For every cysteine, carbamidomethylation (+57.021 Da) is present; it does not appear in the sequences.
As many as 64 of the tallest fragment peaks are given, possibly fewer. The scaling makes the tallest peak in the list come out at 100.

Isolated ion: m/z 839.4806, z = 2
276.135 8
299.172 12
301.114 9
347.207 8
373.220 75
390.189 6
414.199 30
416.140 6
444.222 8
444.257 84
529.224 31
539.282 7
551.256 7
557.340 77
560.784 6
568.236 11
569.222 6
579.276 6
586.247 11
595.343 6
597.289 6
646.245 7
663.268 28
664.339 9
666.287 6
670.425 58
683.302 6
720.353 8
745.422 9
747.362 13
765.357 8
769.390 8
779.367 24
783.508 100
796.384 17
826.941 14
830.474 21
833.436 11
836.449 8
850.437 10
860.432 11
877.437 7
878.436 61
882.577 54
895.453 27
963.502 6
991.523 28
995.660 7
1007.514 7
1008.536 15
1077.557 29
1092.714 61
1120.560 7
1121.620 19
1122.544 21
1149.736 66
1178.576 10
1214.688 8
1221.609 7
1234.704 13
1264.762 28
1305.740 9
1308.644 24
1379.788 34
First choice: LGQDDGPIVLILAPTR
How sure: 99%
Modifications: none | Molecular formula: C75H128N20O23 | Cleavages seen: 11 of 15
Assigned peaks:
276.135 8 n/a
299.172 12 b3
301.114 9 internal GQD
347.207 8 n/a
373.220 75 y3
390.189 6 n/a
414.199 30 b4
416.140 6 internal GQDD
444.222 8 n/a
444.257 84 y4
529.224 31 b5
539.282 7 n/a
551.256 7 n/a
557.340 77 y5
560.784 6 n/a
568.236 11 b6-18
569.222 6 b6-17
579.276 6 n/a
586.247 11 b6
595.343 6 n/a
597.289 6 n/a
646.245 7 n/a
663.268 28 n/a
664.339 9 n/a
666.287 6 n/a
670.425 58 y6
683.302 6 b7
720.353 8 n/a
745.422 9 y14-18^2+
747.362 13 n/a
765.357 8 n/a
769.390 8 n/a
779.367 24 n/a
783.508 100 y7
796.384 17 b8
826.941 14 n/a
830.474 21 precursor-18^2+
833.436 11 n/a
836.449 8 n/a
850.437 10 n/a
860.432 11 n/a
877.437 7 b9-18
878.436 61 n/a
882.577 54 y8
895.453 27 b9
963.502 6 n/a
991.523 28 n/a
995.660 7 y9
1007.514 7 n/a
1008.536 15 b10
1077.557 29 n/a
1092.714 61 y10
1120.560 7 n/a
1121.620 19 b11
1122.544 21 n/a
1149.736 66 y11
1178.576 10 n/a
1214.688 8 n/a
1221.609 7 n/a
1234.704 13 b12
1264.762 28 y12
1305.740 9 b13
1308.644 24 n/a
1379.788 34 y13

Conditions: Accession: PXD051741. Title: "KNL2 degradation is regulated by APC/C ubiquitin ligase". The sample was obtained from Arabidopsis thaliana. Conditions of this sample: extract: IgG bead affinity purification, in-gel tryptic digest. Proteins were subjected to digestion with trypsin. The instrument was maXis.